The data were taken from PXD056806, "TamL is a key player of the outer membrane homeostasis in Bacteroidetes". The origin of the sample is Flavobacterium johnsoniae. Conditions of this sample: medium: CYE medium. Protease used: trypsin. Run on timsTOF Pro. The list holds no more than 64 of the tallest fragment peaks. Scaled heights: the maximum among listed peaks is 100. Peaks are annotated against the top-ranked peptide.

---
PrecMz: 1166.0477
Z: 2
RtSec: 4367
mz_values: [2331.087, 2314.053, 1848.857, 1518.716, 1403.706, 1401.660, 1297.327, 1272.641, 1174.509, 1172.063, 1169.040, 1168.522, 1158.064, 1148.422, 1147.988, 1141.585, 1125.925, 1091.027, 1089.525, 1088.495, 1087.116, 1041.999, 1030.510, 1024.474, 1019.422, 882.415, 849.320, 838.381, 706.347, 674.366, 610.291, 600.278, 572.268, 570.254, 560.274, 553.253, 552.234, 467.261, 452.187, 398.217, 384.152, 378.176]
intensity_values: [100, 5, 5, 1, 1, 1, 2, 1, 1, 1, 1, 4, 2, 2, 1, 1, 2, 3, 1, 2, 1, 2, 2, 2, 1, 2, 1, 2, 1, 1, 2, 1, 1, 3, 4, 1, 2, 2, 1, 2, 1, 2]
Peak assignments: 560.274 -> y4, 1848.857 -> y15, 1041.999 -> y17(2+), 570.254 -> b5, 1174.509 -> b10, 378.176 -> b3-H2O, 552.234 -> b5-H2O, 2331.087 -> parent
Assignment: FTFSSPTYENQENLLYSYK
Match confidence: 90%
Mods: none
Molecular formula: C108H151N23O35
Theoretical neutral mass: 2330.0743 Da
Backbone bonds with an ion: 5 of 18
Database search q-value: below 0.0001
Precursor neutral mass: 2330.081 Da
Order not shown by the fragments: F1-T2, F3-S4, P6-N10, Q11-L15, Y16-K19